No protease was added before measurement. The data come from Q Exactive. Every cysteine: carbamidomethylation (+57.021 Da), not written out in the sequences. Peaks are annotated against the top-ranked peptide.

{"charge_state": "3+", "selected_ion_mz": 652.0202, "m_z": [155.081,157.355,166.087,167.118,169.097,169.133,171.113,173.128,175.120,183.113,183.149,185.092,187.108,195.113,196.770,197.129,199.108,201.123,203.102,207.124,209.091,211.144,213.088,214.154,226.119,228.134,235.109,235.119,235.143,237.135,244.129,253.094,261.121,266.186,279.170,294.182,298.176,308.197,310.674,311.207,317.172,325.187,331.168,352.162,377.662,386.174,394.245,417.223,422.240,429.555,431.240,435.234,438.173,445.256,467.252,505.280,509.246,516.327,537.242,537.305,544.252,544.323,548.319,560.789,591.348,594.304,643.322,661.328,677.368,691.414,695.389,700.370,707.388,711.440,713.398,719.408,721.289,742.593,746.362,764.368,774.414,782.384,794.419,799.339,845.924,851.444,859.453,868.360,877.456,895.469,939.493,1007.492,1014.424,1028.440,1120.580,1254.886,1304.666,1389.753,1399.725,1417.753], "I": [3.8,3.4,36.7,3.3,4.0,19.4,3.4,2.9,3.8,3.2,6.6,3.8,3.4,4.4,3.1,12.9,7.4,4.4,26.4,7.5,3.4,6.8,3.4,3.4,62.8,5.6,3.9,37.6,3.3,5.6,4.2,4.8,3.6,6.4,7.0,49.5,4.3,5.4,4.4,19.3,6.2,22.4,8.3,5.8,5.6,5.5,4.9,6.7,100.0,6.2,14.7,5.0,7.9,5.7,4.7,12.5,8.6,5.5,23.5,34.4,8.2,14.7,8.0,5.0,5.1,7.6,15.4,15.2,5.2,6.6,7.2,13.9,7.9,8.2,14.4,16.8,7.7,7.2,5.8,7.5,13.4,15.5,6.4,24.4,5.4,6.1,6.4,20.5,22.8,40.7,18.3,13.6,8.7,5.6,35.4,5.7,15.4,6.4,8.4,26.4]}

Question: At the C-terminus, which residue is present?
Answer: Proline, P.

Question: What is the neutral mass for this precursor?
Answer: 1953.039 Da, calculated as (m/z − 1.00728) × 3.

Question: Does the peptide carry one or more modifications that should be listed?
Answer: No modification to report.

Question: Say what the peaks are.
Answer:
244.129: y2
537.305: y5
211.144: b2
308.197: b3
445.256: b4
544.323: b5
707.388: b6
794.419: b7
895.469: b8
1120.580: b10
560.789: b10++
1304.666: b12
1417.753: b13
226.119: y2-H2O
325.187: y3-H2O
422.240: y4-H2O
719.408: y7-H2O
877.456: b8-H2O
700.370: b13-H2O++
183.149: a2
516.327: a5
1389.753: a13
294.182: internal PPV
298.176: internal PSL
431.240: internal PPHV
591.348: internal PSLPPV
594.304: internal PPHVY

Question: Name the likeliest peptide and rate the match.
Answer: LPPHVYSTPQPSLPPVQP - 99%